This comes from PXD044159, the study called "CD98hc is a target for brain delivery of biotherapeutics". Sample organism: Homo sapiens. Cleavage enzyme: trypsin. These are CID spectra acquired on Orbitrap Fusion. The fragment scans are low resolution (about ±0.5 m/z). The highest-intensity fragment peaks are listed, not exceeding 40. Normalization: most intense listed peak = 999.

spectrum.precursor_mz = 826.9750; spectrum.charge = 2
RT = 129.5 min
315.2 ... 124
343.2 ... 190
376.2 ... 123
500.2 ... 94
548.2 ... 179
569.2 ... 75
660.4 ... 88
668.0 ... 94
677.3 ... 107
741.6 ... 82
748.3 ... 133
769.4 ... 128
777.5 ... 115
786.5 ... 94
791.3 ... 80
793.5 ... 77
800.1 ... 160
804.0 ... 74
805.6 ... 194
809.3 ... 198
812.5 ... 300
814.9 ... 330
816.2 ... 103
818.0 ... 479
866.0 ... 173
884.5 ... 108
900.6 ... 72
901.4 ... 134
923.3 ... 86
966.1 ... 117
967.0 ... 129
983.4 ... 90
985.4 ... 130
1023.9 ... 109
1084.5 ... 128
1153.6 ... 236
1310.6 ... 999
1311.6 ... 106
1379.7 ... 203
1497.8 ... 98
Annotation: a_1 315.2, b_1 343.2, y_7-H2O++ 376.2, y_4 500.2, b_3 569.2, y_7 769.4, precursor-H2O++ 818.0, b_6 884.5, b_7 983.4, y_9 985.4, y_10 1084.5, b_9 1153.6, y_12 1310.6, y_12 M+1 1311.6, b_11 1379.7
Sequence: (tmt)-LPEVSEVAVPEVR (confidence 0.99)
Chemical formula: C71[13C]4H126N17[15N]O23; Theoretical neutral mass: 1651.9348 Da; Explained intensity: 49%; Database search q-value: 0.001; From protein: Periaxin (PRX, Q9BXM0); Observed mass: 1651.935 Da